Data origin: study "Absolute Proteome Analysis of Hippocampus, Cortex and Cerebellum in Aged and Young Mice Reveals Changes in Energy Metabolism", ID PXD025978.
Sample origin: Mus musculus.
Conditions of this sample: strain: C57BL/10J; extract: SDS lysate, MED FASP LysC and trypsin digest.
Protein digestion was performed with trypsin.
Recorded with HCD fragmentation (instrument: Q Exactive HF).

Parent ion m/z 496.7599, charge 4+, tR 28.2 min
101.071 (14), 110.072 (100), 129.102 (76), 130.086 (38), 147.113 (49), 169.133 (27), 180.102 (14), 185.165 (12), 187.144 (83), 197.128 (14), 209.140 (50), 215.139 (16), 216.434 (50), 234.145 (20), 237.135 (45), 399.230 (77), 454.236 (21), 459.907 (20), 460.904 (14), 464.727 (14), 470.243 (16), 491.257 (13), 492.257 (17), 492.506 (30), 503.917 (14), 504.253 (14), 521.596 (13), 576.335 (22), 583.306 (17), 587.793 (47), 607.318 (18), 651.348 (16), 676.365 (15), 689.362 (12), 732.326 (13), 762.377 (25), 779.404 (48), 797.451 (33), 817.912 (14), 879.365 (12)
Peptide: HVIQEPRPCGGPHTAVGTK
Assignment confidence: probable
Chemical formula: C85H138N28O25S
Monoisotopic mass: 1983.0109 Da
Precursor mass error: -0.2 ppm
Backbone bonds with an ion: 7 of 18
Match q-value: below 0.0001
Protein: Dolichyldiphosphatase 1 (Dolpp1, Q9JMF7)
Protein's organism: Mus musculus
Residues the ladder does not order: H1-V2, Q4-E5, P6-G11, P12-H13, A15-T18
Identified fragments: 110.072 -> imm(H), 129.102 -> y1-H2O, 209.140 -> a2, 147.113 -> y1, 587.793 -> b11²⁺, 237.135 -> b2, 130.086 -> y1-NH3, 492.506 -> precursor-NH3⁴⁺, 576.335 -> y6, 454.236 -> y10-NH3²⁺, 459.907 -> y14³⁺, 607.318 -> b5, 583.306 -> y17³⁺, 492.257 -> precursor-H2O⁴⁺, 101.071 -> imm(Q), 504.253 -> b14³⁺ M+1, 503.917 -> b14³⁺, 817.912 -> y16²⁺, 689.362 -> y14²⁺